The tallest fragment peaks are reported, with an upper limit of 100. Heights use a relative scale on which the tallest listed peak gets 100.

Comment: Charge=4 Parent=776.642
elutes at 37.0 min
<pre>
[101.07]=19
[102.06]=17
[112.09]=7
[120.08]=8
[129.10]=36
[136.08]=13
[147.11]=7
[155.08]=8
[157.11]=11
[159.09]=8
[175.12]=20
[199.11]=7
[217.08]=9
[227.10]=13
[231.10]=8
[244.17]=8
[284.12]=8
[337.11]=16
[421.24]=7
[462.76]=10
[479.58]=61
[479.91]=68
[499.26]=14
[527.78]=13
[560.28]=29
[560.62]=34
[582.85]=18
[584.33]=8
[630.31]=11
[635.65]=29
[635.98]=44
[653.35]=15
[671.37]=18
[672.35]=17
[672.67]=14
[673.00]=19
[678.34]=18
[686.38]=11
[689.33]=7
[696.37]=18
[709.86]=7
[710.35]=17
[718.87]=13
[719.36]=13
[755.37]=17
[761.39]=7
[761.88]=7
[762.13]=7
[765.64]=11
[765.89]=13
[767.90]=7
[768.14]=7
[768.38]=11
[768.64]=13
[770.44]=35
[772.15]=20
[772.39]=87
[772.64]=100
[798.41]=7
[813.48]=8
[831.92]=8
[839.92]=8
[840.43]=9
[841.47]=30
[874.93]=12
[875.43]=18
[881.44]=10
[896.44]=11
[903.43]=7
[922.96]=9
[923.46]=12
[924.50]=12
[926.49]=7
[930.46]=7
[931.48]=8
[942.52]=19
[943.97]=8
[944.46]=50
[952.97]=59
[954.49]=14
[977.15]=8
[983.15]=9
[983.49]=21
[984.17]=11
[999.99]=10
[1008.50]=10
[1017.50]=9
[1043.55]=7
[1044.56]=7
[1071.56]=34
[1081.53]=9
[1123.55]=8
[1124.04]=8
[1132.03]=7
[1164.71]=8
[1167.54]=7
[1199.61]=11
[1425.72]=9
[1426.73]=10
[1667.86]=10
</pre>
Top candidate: RWQLSVATEQPELEGPREGYGGFRGQR - probable, 90%
Monoisotopic mass: 3102.5384 Da
Matched intensity: 70%
Protein match: Nucleolar RNA helicase 2 (DDX21, Q9NR30)
Position in protein: 702-728
Organism: Homo sapiens
Measured neutral mass: 3102.539 Da
Fragment annotation: 772.64 prec-NH3^4 M+1, 772.39 prec-NH3^4, 479.91 y13^3 M+1, 479.58 y13^3, 952.97 y17^2, 944.46 y17-NH3^2, 635.98 y17^3 M+1, 770.44 b6, 560.62 y15^3 M+1, 1071.56 b9, 841.47 b7, 560.28 y15^3, 635.65 y17^3, 983.49 y26^3 M+1, 175.12 y1, 772.15 prec-H2O^4, 101.07 Q immonium, 942.52 b8, 678.34 y18^3, 671.37 b5, 710.35 y13-NH3^2, 102.06 E immonium, 653.35 b5-H2O, 499.26 y9^2, 136.08 Y immonium, 719.36 y13^2 M+1, 718.87 y13^2, 227.10 PE internal, 923.46 y8-NH3, 924.50 b8-H2O, 1199.61 b10, 157.11 y1-H2O, 1008.50 y18-NH3^2, 462.76 b8-H2O^2, 1426.73 b12 M+1, 1667.86 b14, 983.15 y26^3, 1425.72 b12, 1081.53 y19^2, 813.48 a7, 120.08 F immonium, 839.92 y15^2, 231.10 TE internal, 159.09 W immonium, 584.33 b4, 155.08 GP internal, 1123.55 y20-NH3^2, 977.15 b26^3, 943.97 y17-H2O^2, 284.12 EGP internal, 709.86 y13-H2O^2, 421.24 b7^2, 199.11 PE-CO internal, 761.39 b13-NH3^2, 112.09 R-NH3 immonium, 1132.03 y20^2

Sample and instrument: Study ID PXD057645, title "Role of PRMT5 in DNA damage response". The sample under study is from Homo sapiens. Proteolytic enzyme: trypsin. Instrument: Orbitrap Exploris 240 (fragmentation by HCD).